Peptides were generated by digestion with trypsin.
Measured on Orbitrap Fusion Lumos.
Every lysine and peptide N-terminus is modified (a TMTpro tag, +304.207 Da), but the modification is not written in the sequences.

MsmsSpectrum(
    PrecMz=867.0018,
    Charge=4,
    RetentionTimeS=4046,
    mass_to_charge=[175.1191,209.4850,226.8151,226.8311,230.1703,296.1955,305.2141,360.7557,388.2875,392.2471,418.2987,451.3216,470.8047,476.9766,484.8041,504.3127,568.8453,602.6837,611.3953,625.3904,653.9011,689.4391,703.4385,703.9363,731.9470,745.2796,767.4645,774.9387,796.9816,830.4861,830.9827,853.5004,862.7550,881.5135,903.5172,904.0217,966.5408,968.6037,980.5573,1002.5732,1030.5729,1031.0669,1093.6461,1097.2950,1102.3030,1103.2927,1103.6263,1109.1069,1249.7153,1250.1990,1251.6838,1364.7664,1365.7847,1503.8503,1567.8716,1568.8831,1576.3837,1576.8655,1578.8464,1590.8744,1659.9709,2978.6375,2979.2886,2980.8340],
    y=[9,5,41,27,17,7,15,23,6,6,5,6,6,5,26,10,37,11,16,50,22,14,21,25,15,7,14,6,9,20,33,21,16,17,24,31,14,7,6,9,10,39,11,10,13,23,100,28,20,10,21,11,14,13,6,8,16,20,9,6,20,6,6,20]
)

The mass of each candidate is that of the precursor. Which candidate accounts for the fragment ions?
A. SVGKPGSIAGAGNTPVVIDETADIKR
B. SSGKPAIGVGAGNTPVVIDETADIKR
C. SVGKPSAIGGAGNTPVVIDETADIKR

Candidate B: SSGKPAIGVGAGNTPVVIDETADIKR. Matched b and y ions by option: 14 for A, 19 for B and 14 for C.

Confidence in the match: 99%
Assigned peaks: y1 (175.1191); internal PVV (296.1955); whole tag (305.2141); y3 2+ (360.7557); b1 (392.2471); b4 2+ (484.8041); y6 2+ (504.3127); b6 2+ (568.8453); b7 2+ (625.3904); b8 2+ (653.9011); b9 2+ (703.4385); b9 2+ isotope (703.9363); b10 2+ (731.9470); b11 2+ (767.4645); y12 2+ (830.4861); y12 2+ isotope (830.9827); precursor-NH3 4+ (862.7550); b14 2+ (903.5172); b14 2+ isotope (904.0217); y15 2+ (966.5408); b4 (968.6037); y17 2+ (1030.5729); y8 (1251.6838); y9 (1364.7664); y12 (1659.9709)